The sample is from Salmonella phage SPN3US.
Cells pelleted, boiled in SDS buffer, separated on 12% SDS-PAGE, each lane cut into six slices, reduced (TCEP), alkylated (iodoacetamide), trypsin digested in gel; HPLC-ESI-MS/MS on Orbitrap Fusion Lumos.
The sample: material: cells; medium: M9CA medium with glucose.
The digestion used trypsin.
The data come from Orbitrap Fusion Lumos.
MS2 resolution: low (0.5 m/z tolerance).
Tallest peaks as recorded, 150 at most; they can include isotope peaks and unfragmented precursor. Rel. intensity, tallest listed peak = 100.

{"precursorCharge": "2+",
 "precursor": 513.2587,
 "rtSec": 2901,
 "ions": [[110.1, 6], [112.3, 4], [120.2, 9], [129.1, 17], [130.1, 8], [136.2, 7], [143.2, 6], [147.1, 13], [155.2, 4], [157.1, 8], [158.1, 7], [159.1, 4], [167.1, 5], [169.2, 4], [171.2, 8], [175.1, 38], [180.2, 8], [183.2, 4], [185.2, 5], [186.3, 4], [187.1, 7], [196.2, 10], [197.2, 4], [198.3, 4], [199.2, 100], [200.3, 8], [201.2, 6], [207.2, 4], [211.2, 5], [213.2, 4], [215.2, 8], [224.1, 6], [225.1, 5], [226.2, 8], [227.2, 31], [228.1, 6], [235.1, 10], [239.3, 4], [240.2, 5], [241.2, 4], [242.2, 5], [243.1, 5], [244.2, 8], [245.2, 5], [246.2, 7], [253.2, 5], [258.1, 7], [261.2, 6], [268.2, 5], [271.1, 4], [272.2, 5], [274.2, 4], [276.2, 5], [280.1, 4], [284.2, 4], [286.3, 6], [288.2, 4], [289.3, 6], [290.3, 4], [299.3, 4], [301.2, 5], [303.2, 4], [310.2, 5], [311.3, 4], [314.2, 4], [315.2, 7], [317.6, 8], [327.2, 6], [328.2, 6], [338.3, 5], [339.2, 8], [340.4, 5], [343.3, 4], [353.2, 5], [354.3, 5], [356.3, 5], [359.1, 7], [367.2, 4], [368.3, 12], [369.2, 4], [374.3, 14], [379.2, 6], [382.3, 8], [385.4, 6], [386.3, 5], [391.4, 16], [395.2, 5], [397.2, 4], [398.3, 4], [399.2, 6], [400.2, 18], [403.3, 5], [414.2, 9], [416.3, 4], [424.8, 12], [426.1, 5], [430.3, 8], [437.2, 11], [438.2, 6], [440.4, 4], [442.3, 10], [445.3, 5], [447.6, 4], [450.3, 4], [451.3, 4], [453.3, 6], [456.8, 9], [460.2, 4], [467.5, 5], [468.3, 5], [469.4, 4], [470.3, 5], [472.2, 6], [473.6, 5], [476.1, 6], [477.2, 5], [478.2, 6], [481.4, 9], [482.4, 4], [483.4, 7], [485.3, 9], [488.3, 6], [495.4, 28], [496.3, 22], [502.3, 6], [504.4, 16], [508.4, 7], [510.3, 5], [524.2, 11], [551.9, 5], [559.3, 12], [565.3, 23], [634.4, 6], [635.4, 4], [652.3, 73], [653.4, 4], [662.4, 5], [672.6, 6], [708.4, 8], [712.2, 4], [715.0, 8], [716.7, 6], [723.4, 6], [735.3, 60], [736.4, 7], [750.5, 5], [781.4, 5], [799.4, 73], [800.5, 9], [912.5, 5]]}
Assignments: imm. F at 120.2, y1 at 175.1, a2 at 199.2, b2 at 227.2, b3 at 374.3, y7-H2O++ at 391.4, y7++ at 400.2, y3 at 437.2, y8++ at 456.8, precursor-H2O++ at 504.4, y5 at 565.3, y6 at 652.3, y6 isotope at 653.4, a7 at 708.4, y7-H2O at 781.4, y7 at 799.4, y7 isotope at 800.5, y8 at 912.5
Candidate peptides:
#1 LIM[Oxidation]SGAFDR | secure, 99%
Chemical formula: C44H72N12O14S
Monoisotopic mass: 1024.5012 Da
Mass error: +1.6 ppm
Explained intensity: 35%
Residues whose order the peaks leave open: G5-A6, F7-D8